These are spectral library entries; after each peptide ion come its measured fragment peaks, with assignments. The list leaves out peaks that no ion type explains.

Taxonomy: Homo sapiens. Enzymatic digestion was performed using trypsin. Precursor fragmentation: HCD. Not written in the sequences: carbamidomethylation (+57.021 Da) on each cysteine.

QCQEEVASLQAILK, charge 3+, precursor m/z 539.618
101.072 = 26 "a1"
102.056 = 35 "E immonium"
129.103 = 38 "y1-H2O"
130.086 = 28 "y1-NH3"
143.119 = 31 "internal VA-CO"
147.113 = 51 "y1"
171.113 = 27 "internal VA"
173.129 = 33 "internal SL-CO"
201.125 = 27 "internal SL"
260.198 = 30 "y2"
272.069 = 19 "b2-NH3"
289.097 = 20 "b2"
313.186 = 22 "internal LQA"
387.154 = 19 "internal QEE"
400.219 = 30 "internal ASLQ"
444.322 = 23 "y4"
529.172 = 26 "b4-NH3"
546.201 = 23 "b4"
555.355 = 21 "y5-NH3"
572.378 = 46 "y5"
657.231 = 43 "b5-H2O"
675.241 = 100 "b5"
685.462 = 34 "y6"
756.300 = 19 "b6-H2O"
772.495 = 96 "y7"
774.305 = 26 "b6"
843.534 = 65 "y8"
Assignment confidence: 99%

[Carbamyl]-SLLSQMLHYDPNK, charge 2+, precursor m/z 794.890
129.102 = 29 "y1-H2O"
130.086 = 13 "y1-NH3"
136.075 = 22 "Y immonium"
147.112 = 19 "y1"
173.128 = 31 "internal LS-CO"
201.122 = 26 "internal LS"
212.102 = 20 "internal PN"
216.097 = 10 "internal SQ"
226.118 = 78 "b2-H2O"
244.128 = 48 "b2"
261.155 = 22 "y2"
341.180 = 12 "y3-NH3"
357.212 = 32 "b3"
358.207 = 100 "y3"
416.155 = 19 "internal HYD"
426.233 = 10 "b4-H2O"
444.242 = 12 "b4"
473.234 = 12 "y4"
636.296 = 17 "y5"
703.341 = 12 "b6"
773.353 = 38 "y6"
886.438 = 23 "y7"
1017.479 = 22 "y8"
1128.520 = 10 "y9-NH3"
1145.541 = 11 "y9"
1231.571 = 24 "b10"
1232.568 = 60 "y10"
1345.649 = 17 "y11"
Assignment confidence: 99%

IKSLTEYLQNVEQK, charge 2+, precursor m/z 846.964
101.071 = 5 "Q immonium"
129.102 = 100 "y1-H2O"
130.086 = 4 "y1-NH3"
136.076 = 8 "Y immonium"
147.113 = 7 "y1"
173.128 = 4 "internal SL-CO"
201.123 = 6 "internal SL"
225.159 = 3 "b2-NH3"
242.186 = 15 "b2"
257.161 = 5 "y2-H2O"
258.144 = 10 "y2-NH3"
275.171 = 8 "y2"
329.219 = 8 "b3"
386.203 = 9 "y3-H2O"
404.215 = 5 "y3"
503.281 = 3 "y4"
617.325 = 8 "y5"
728.358 = 3 "y6-NH3"
745.385 = 7 "y6"
790.417 = 3 "y13^2"
835.448 = 3 "b7"
858.471 = 7 "y7"
1021.529 = 8 "y8"
1150.575 = 5 "y9"
1251.627 = 8 "y10"
1364.706 = 3 "y11"
1451.740 = 11 "y12"
Assignment confidence: 99%